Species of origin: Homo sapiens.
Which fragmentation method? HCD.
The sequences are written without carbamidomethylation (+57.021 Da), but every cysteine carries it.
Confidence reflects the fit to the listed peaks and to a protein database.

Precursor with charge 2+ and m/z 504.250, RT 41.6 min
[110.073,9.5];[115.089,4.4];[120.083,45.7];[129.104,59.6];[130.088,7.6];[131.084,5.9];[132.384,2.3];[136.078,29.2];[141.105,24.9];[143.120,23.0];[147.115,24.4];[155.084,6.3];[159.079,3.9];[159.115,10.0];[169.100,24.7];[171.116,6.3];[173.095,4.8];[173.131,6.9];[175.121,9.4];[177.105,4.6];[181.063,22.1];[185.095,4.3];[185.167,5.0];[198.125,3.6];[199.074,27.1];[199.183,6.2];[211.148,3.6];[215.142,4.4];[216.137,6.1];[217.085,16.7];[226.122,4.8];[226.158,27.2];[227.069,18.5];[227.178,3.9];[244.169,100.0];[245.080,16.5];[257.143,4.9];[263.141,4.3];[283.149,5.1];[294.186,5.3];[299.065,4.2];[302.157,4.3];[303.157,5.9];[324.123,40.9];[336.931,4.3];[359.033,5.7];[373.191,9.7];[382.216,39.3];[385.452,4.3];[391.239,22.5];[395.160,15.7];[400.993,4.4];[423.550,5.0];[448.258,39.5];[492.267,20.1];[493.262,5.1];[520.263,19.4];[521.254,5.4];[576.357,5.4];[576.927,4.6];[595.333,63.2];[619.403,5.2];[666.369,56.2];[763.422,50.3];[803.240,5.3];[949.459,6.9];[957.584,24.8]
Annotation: {"imm(F)": 120.083, "y1-H2O": 129.104, "y1-NH3": 130.088, "int(PA-CO)": 141.105, "y1": 147.115, "int(PA)": 169.100, "a2": 217.085, "y2-H2O": 226.158, "b2-H2O": 227.069, "y2": 244.169, "b2": 245.080, "b3-H2O": 324.123, "int(PAFG)": 373.191, "y7²⁺": 382.216, "y3": 391.239, "b4-H2O": 395.160, "y4": 448.258, "int(PAFGF)": 520.263, "y5": 595.333, "y6": 666.369, "y7": 763.422}
Candidate: EDPAFGFPK
ID confidence: secure
Modified residues: none | Chemical formula: C48H66N10O14 | Theoretical neutral mass: 1006.4760 Da | Backbone bonds with an ion: 7 of 8 | Species: Homo sapiens | Precursor neutral mass: 1006.485 Da | Residues the ladder does not order: E1-D2